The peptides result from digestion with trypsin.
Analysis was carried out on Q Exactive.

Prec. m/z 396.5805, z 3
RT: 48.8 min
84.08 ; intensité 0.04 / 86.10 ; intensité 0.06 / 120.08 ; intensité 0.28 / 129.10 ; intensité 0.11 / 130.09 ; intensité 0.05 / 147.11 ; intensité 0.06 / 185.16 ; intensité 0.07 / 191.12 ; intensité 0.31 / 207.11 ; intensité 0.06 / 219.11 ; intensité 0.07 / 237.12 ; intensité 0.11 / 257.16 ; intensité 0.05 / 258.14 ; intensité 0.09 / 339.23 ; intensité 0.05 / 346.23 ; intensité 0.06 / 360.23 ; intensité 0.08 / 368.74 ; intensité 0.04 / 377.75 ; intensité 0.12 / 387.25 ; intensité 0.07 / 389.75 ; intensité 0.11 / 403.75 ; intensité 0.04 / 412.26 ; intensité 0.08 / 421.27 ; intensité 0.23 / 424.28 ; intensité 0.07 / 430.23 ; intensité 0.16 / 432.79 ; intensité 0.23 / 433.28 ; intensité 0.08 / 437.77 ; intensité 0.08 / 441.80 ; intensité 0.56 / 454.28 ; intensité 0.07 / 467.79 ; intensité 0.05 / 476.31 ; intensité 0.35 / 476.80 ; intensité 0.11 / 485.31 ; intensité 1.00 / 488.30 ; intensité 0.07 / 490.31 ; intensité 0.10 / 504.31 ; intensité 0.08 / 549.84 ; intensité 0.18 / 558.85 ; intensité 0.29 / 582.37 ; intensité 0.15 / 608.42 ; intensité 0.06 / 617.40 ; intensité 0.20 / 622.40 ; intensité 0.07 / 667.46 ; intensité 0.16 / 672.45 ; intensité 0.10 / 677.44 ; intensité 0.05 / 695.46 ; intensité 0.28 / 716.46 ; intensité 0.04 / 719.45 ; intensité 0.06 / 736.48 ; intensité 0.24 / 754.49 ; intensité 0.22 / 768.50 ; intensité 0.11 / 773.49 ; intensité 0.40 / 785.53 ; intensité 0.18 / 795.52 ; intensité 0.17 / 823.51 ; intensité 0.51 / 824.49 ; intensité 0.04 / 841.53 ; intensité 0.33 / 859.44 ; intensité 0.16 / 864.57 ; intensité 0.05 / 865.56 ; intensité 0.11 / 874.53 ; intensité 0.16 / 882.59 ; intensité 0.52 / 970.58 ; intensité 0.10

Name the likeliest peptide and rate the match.
1) AFSPLRKLQK 99%

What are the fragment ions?
485.31 -> y8++, 441.80 -> y7++, 882.59 -> y7, 476.31 -> y8-H2O++, 191.12 -> a2, 558.85 -> y9++, 120.08 -> immonium F, 736.48 -> int. PLRKLQ, 785.53 -> y6, 549.84 -> y9-H2O++, 768.50 -> y6-NH3, 865.56 -> y7-NH3, 476.80 -> y8-NH3++, 129.10 -> y1-H2O, 672.45 -> y5, 258.14 -> y2-NH3, 433.28 -> y7-NH3++, 454.28 -> int. SPLR, 219.11 -> b2, 608.42 -> int. PLRKL, 86.10 -> immonium L/I, 147.11 -> y1, 130.09 -> y1-NH3, 257.16 -> y2-H2O, 84.08 -> immonium K-NH3

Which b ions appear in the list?
b2.

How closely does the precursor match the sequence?
The calculated m/z comes out at 396.5802, for an error of +0.9 ppm.

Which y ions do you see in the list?
y1, y5, y6, y7, y8 and y9.